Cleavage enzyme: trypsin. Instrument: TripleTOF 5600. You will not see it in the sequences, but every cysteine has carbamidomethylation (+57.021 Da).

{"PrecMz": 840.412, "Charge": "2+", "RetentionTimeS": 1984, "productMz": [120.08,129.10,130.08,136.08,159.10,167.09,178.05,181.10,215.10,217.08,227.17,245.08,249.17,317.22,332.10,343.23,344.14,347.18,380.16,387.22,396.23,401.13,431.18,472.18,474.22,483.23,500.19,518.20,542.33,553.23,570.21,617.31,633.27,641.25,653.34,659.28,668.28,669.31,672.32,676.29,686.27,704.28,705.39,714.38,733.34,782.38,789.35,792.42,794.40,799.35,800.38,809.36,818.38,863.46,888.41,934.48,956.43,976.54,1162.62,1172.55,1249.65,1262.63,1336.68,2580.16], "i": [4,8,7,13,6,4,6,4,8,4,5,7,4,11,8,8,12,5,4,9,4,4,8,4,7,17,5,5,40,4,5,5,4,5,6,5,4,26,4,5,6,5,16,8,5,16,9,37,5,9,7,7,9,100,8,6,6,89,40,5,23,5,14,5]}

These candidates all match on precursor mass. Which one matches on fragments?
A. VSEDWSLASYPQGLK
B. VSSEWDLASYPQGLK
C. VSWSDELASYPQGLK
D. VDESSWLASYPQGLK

Result: D, VDESSWLASYPQGLK. Matches (b and y ions) = 10 for A, 8 for B, 8 for C and 15 for D.

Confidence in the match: 99%
Marked peaks:
317.22	y(3)
542.33	y(5)
705.39	y(6)
792.42	y(7)
863.46	y(8)
976.54	y(9)
1162.62	y(10)
1249.65	y(11)
1336.68	y(12)
215.10	b(2)
344.14	b(3)
431.18	b(4)
518.20	b(5)
704.28	b(6)
888.41	b(8)
129.10	y(1)-H2O
782.38	y(14)-NH3^2
686.27	b(6)-H2O
799.35	b(7)-H2O
676.29	a(6)
217.08	internal-ES
245.08	internal-DE
136.08	imm(Y)